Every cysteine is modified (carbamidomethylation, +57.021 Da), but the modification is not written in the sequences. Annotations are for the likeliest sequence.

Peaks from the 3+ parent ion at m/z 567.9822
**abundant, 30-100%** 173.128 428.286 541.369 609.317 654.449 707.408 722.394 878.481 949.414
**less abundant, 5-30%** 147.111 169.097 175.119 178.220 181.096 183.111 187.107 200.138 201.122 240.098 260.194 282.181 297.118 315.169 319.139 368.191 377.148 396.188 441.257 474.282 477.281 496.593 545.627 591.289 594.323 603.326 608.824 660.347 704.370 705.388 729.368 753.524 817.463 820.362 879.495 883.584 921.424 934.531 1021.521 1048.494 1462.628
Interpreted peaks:
147.111 → y1 +K
260.194 → y2 +L
428.286 → y4 +PA
541.369 → y5 +I
654.449 → y6 +L
753.524 → y7 +V
474.282 → b4
603.326 → b5 +E
660.347 → b6 +G
820.362 → b7 +C
949.414 → b8 +E
1048.494 → b9 +V
921.424 → a8
282.181 → internal-IPA
Best match: RFGLEGCEVLIPALK
Confidence: almost certain
Mods: only the fixed ones
Calculated monoisotopic mass: 1700.9284 Da
Matched intensity: 39%
From protein: 2-oxoglutarate dehydrogenase complex component E1 (OGDH, Q02218)
Precursor neutral mass: 1700.925 Da

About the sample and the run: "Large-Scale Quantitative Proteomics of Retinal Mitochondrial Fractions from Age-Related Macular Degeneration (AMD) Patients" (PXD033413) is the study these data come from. Sample organism: Homo sapiens. enzyme=trypsin. The data come from Orbitrap Fusion Lumos.